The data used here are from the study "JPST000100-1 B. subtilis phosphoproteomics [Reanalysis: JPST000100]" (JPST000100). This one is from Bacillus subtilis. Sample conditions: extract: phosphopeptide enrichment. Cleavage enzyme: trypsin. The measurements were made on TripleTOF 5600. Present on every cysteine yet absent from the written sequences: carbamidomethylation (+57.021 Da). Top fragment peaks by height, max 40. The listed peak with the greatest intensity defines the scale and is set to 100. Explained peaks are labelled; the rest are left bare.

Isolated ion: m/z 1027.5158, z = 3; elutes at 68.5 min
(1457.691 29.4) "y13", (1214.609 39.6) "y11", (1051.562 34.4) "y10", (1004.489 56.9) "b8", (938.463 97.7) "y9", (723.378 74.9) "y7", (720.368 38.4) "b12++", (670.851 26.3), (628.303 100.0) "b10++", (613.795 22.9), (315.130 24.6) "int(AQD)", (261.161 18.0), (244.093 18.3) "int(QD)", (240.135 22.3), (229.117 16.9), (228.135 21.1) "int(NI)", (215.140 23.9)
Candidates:
1. KDEIIEEFHNIAIAQDYISQGGLSYAR (prob. 90%)
Mods: none | Chemical formula: C137H210N36O45 | Monoisotopic mass: 3079.5251 Da | Share of listed intensity explained: 80% | Bonds covered: 8 of 26 | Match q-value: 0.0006 | From protein: Flagellar motor switch protein FliG (fliG, P23448) | Protein positions: 57-83 | Stretches of unproven order: K1-F8, H9-N10, I11-A12, I13-A14, Q15-D16, S19-Q20, G21-R27